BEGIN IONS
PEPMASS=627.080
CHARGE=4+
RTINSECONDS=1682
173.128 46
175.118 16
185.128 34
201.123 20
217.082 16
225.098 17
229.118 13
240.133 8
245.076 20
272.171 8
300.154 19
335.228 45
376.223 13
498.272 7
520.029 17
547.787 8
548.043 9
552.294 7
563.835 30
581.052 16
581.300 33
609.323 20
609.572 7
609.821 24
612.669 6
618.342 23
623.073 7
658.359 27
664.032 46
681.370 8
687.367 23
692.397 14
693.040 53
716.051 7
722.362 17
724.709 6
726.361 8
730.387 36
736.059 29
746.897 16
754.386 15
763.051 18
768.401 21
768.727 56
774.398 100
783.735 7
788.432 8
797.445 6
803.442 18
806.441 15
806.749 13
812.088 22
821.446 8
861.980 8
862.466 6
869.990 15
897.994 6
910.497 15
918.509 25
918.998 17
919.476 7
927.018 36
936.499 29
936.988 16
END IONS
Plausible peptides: {"ALDESHNQNLKEWRDKLRPR": "99%"}
Modifications: none
Share of listed intensity explained: 56%
Backbone bonds with an ion: 12 of 19
Protein's organism: Homo sapiens
Residues the ladder does not order: Q8-L10, K11-E12, W13-D15, K16-R18
Fragment ions: {"y1": 175.118, "y2": 272.171, "y5++": 335.228, "y8++": 563.835, "y8+++": 376.223, "y10++": 692.397, "y13++": 869.990, "y14++": 927.018, "y14+++": 618.342, "y15+++": 664.032, "y16+++": 693.040, "y17+++": 736.059, "y17++++": 552.294, "y18+++": 774.398, "y18++++": 581.052, "y19+++": 812.088, "y19++++": 609.323, "b2": 185.128, "b3": 300.154, "y12-NH3++": 797.445, "y14-NH3++": 918.509, "int LD-CO": 201.123, "int ES": 217.082, "int SH": 225.098, "int LD": 229.118, "int DE": 245.076, "y18++++ isotope": 581.300, "y19++++ isotope": 609.572}

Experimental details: The sample is from Homo sapiens. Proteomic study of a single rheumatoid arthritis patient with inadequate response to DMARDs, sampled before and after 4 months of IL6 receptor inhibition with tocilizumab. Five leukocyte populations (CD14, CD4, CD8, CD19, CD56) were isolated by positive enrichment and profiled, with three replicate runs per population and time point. Sample conditions: clinical group: rheumatoid arthritis; material: CD14+ monocytes; method: LC-MS/MS Q Exactive. The proteins had been digested by trypsin. MS/MS fragmentation: HCD.